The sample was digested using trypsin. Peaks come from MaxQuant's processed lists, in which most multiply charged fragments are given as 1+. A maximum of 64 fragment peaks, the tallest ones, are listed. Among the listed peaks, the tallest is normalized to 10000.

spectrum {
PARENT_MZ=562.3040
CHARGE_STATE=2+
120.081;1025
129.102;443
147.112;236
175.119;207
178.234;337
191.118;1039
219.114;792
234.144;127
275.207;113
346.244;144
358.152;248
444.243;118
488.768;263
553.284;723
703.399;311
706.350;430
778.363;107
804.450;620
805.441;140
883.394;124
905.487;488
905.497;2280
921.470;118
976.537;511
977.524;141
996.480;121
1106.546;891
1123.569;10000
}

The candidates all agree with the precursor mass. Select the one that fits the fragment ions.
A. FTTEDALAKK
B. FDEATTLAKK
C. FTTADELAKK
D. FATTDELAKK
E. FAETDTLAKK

Best fit: D

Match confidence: 99%
Peak identities: 120.08 is immonium F, 129.10 is y1-H2O, 147.11 is y1, 191.12 is a2, 219.11 is b2, 275.21 is y2, 346.24 is y3, 444.24 is y8-H2O++, 488.77 is y9++, 703.40 is y6, 778.36 is b7, 804.45 is y7, 905.50 is y8, 976.54 is y9